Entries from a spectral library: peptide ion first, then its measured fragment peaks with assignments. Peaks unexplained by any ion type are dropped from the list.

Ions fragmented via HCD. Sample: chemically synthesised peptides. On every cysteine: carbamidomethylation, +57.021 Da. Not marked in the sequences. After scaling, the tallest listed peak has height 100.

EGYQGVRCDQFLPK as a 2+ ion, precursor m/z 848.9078
120.081 = 2 imm. F,
129.102 = 6 y1-H2O,
147.113 = 3 y1,
226.155 = 11 y2-H2O,
244.165 = 100 y2,
357.249 = 8 y3,
597.253 = 10 b10++,
632.375 = 10 y5,
661.781 = 4 b11-H2O++,
670.787 = 14 b11++,
718.319 = 1 b12-H2O++,
727.329 = 5 b12++,
775.857 = 2 b13++,
784.387 = 11 y13++,
839.902 = 37 precursor-H2O++,
1063.542 = 2 y8,
1065.440 = 16 b9,
1193.501 = 5 b10,
1219.624 = 1 y10,
1312.572 = 2 a11,
1323.542 = 1 b11-NH3,
1340.569 = 9 b11,
1425.658 = 9 a12,
1436.637 = 2 b12-NH3,
1453.651 = 64 b12
P(correct): 99%